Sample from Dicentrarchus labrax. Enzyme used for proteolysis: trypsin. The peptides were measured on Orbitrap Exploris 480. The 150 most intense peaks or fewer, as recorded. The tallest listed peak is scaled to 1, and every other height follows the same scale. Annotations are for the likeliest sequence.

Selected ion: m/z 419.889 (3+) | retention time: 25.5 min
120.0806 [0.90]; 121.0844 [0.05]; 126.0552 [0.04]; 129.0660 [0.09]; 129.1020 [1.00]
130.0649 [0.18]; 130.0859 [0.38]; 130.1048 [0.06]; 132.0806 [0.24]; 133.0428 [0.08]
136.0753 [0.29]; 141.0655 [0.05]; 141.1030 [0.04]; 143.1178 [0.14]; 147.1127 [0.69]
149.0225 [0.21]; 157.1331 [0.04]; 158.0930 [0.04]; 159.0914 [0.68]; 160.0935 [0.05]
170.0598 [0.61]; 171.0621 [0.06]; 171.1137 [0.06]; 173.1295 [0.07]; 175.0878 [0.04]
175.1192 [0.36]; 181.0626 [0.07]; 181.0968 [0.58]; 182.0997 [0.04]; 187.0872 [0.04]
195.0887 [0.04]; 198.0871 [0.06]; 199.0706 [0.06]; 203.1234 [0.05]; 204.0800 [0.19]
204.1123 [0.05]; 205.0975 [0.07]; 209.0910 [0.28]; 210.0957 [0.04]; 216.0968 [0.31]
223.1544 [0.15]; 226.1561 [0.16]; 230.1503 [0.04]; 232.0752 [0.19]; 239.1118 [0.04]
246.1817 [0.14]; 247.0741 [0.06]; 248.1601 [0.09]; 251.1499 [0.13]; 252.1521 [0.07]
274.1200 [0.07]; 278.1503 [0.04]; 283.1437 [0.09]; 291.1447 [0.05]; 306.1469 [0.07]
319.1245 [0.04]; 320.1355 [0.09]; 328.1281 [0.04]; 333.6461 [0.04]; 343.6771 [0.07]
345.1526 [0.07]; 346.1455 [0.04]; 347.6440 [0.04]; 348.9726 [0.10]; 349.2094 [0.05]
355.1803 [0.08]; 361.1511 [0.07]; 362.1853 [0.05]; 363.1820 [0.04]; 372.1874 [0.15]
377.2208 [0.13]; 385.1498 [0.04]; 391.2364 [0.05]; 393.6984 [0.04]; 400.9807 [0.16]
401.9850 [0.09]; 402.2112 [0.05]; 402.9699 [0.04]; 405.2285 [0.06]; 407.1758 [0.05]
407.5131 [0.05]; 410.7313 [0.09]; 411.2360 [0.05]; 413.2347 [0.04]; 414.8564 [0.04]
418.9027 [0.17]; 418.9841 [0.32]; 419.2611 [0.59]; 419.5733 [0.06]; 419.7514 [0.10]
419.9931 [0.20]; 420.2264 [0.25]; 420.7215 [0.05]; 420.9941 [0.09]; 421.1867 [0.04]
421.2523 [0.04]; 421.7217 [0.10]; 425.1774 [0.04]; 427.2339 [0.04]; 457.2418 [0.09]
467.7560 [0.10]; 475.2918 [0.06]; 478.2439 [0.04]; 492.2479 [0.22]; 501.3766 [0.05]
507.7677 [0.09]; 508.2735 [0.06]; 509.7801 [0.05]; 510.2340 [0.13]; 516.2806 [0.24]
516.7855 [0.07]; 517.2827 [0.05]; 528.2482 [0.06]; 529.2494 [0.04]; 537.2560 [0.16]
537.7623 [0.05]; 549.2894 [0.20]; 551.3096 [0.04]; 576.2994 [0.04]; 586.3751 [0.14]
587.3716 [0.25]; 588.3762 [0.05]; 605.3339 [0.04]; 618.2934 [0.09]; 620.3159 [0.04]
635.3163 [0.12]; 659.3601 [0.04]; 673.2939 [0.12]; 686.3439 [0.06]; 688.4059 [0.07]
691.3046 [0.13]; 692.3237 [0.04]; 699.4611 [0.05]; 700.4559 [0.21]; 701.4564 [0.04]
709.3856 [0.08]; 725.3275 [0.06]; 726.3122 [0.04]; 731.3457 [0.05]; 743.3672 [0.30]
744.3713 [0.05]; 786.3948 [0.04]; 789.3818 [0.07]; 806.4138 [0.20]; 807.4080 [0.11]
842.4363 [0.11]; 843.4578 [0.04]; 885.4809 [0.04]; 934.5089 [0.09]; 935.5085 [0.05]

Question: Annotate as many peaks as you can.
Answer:
147.1127 y1
246.1817 y2
377.2208 y3
492.2479 y4
605.3339 y5
806.4138 y7
934.5089 y8
467.7560 y8++
516.2806 y9++
129.1020 y1-H2O
130.0859 y1-NH3
789.3818 y7-NH3
507.7677 y9-NH3++
209.0910 b2-H2O
306.1469 b3-H2O
635.3163 b6-H2O
130.1048 y1-H2O isotope
210.0957 b2-H2O isotope
508.2735 y9-NH3++ isotope
516.7855 y9++ isotope
517.2827 y9++ 2nd isotope
935.5085 y8 isotope

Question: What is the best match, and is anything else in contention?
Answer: EPPKSNLDMVK
Probability: 0.99
Probably co-isolated: WC[+57.0215]AVGHAETTK [z=3] - y2 248.1601, y3 349.2094, y5 549.2894, y6 686.3439, y7 743.3672, y8 842.4363